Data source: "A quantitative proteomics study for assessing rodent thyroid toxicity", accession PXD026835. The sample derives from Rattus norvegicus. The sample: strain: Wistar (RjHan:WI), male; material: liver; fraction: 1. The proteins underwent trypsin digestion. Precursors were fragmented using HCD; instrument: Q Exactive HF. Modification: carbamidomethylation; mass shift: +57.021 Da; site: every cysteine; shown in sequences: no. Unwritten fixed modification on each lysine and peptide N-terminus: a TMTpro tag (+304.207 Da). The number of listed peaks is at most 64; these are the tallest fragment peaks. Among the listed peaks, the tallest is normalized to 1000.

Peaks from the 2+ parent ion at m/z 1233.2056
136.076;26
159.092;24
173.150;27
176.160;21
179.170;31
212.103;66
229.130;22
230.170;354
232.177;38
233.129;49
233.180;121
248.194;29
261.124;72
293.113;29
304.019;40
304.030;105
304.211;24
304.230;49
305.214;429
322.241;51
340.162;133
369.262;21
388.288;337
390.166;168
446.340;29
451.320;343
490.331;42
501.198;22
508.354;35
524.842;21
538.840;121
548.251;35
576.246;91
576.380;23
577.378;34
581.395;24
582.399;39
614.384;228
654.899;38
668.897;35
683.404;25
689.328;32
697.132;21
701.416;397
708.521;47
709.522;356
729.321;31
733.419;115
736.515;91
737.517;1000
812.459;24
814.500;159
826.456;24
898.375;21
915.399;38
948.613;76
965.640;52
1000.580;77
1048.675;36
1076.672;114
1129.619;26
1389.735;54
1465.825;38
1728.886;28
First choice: KPNQPYEWISYK [secure, 99%]
PTMs: only the fixed ones; Elemental formula: C98[13C]21H180N20[15N]6O29; Matched intensity: 68%; Cleavages seen: 9 of 11; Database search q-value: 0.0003; Source protein: Long-chain-fatty-acid--CoA ligase 1 (Acsl1, P18163); Measured neutral mass: 2464.397 Da; Residues the ladder does not order: P2-N3, P5-Y6
Assignments: 136.076 = immonium Y; 159.092 = immonium W; 212.103 = internal-PN; 233.129 = internal-PY-CO; 261.124 = internal-PY; 293.113 = internal-YE; 305.214 = tag ion; 340.162 = internal-PNQ; 390.166 = internal-PYE; 451.320 = y1; 576.246 = internal-PYEW; 614.384 = y2; 668.897 = b6 2+; 683.404 = y3-H2O; 689.328 = internal-PYEWI; 701.416 = y3; 709.522 = a1; 729.321 = internal-PNQPYE; 733.419 = b7 2+; 737.517 = b1; 814.500 = y4; 826.456 = b8 2+; 948.613 = b3; 1000.580 = y5; 1048.675 = a4; 1076.672 = b4; 1129.619 = y6; 1389.735 = y8; 1465.825 = b7; 1728.886 = y11